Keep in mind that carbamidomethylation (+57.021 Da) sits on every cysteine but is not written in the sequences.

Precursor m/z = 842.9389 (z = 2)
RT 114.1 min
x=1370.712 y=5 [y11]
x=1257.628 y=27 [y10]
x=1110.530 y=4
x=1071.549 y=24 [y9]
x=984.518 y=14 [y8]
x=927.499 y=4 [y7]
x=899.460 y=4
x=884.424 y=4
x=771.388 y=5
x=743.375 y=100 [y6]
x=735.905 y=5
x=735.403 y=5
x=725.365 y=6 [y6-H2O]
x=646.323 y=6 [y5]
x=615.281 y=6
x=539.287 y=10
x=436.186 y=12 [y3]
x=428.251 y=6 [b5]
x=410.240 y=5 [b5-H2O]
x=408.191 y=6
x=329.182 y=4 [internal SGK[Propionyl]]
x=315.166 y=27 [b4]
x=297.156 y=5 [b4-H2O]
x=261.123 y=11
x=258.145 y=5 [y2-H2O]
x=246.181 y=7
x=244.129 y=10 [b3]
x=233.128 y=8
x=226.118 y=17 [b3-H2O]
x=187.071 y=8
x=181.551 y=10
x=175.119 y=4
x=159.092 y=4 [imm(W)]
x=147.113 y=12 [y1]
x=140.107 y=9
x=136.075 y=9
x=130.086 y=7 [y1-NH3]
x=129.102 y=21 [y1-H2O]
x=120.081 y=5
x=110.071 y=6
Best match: GSVAIWSGK[Propionyl]PPICEK, 90%
Modifications: propionylation on K9
Calculated monoisotopic mass: 1683.8654 Da
Error: -1.3 ppm
Cleavages seen: 10 of 14
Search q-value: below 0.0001
Taxon: Homo sapiens
Residues whose order the peaks leave open: G1-V3, P11-I12, C13-E14

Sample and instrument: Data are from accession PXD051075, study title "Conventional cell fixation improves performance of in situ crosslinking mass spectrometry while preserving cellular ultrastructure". The study covers Escherichia coli and Homo sapiens. Proteins were subjected to digestion with trypsin. Which instrument and fragmentation? Orbitrap Eclipse and HCD.